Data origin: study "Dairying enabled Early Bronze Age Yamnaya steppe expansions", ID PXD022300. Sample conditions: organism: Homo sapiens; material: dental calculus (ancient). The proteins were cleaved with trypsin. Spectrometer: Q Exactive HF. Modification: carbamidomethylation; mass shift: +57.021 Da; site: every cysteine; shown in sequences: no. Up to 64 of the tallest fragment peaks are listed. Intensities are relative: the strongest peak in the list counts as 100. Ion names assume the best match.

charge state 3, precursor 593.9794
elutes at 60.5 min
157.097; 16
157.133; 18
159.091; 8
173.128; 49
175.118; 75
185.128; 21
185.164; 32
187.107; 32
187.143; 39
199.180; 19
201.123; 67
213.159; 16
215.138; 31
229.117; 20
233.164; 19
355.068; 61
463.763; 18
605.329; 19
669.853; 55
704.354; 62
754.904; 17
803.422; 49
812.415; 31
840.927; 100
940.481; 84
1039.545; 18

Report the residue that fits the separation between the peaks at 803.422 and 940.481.
Delta = 137.059; match: histidine (H) (residue mass 137.059).

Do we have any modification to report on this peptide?
No, there is none to report.

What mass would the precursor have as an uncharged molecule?
1778.916 Da, calculated as (m/z − 1.00728) × 3.

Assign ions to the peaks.
  175.12 y1 +R
  704.35 y6
  803.42 y7 +V
  940.48 y8 +H
  1039.55 y9 +V
  605.33 y11++ +GL
  669.85 y12++ +E
  754.90 y14++ +GI
  812.42 y15++ +D
  840.93 y16++ +G
  157.10 b2 +VG
  157.13 LA-CO internal
  185.13 LA internal
  185.16 LV-CO internal
  187.11 VS internal
  213.16 LV internal

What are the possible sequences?
VGDGIEGLVHVSELAER
Estimated confidence: 99%

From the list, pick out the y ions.
y1, y6, y7, y8, y9, y11, y12, y14, y15 and y16.

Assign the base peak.
What appears at m/z 840.927 is y16++, namely the last 16 residues (GDGIEGLVHVSELAER), charge 2+.

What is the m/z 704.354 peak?
Assignment for m/z 704.354: y6, i.e. the last 6 residues (SELAER), charge 1+.

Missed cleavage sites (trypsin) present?
Missed sites: 0.